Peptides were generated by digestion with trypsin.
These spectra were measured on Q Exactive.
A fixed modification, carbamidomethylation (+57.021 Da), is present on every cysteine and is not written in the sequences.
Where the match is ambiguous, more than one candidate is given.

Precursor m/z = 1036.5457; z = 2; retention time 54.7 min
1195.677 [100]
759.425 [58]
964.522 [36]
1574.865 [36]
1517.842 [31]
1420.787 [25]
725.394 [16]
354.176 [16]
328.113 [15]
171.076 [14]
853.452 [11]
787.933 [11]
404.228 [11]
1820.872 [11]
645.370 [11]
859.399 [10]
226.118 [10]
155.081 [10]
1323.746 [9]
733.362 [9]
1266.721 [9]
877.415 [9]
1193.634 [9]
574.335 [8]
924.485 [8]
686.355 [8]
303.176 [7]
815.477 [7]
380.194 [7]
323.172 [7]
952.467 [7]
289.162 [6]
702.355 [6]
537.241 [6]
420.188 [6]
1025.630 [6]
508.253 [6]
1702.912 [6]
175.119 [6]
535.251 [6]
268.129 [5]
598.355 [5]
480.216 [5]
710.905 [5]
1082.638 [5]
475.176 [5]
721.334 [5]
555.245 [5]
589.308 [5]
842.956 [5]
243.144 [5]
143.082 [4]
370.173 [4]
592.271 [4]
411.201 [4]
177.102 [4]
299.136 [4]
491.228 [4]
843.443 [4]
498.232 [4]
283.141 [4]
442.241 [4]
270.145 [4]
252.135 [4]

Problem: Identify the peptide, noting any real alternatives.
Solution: GSPGAQGPPGAP[Oxidation]GPLGIAGITGAR [90%]

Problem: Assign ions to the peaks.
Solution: y13 at 1195.677, y17(2+) at 759.425, y22(2+) at 964.522, y18 at 1574.865, y17 at 1517.842, y16 at 1420.787, int. PGAQ at 354.176, int. P[Oxidation]G at 171.076, y18(2+) at 787.933, y4 at 404.228, y7 at 645.370, b11-H2O at 859.399, int. PGA at 226.118, int. PG at 155.081, y15 at 1323.746, y14 at 1266.721, b11 at 877.415, y6 at 574.335, y3 at 303.176, y9 at 815.477, int. QGPP at 380.194, int. PPGA at 323.172, b7-H2O at 537.241, y11 at 1025.630, int. PGAQGP at 508.253, y19 at 1702.912, y1 at 175.119, int. P[Oxidation]GP at 268.129, y13(2+) at 598.355, b6-H2O at 480.216, y16(2+) at 710.905, y12 at 1082.638, b7 at 555.245, y19-H2O(2+) at 842.956, int. P[Oxidation]G-CO at 143.082, b5 at 370.173, int. PGAQG at 411.201, b4 at 299.136, y19-NH3(2+) at 843.443, b6 at 498.232, int. QGP at 283.141, int. GPP at 252.135